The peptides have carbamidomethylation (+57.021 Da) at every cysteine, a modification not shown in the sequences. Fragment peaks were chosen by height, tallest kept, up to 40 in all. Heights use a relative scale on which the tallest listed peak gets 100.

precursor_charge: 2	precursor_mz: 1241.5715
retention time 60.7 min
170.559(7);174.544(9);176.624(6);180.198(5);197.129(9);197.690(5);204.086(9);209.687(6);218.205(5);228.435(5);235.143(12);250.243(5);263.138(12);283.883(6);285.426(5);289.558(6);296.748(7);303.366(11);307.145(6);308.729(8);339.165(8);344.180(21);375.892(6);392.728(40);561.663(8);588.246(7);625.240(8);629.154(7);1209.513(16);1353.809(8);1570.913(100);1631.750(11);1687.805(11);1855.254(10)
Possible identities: {"YVVTGSGMGPPQVWDTQSGDLCK": 0.60}
Assignments:
307.145: y2 +CK
1209.513: y10
1687.805: y15
263.138: b2 +YV
235.143: a2

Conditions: The sample was taken from Schistosoma mansoni. Reanalysis of shotgun proteomics data from dissected esophageal fragments of adult Schistosoma mansoni worms, aimed at characterising esophageal gland proteins (such as MEG proteins) as potential vaccine antigens. The original design compared esophageal fragments with the posterior male body as a reference proteome. Sample conditions: material: esophageal fragment of adult worm; time: adult, 45 days after mouse infection. Digestion was done with trypsin. Instrument | Q Exactive HF.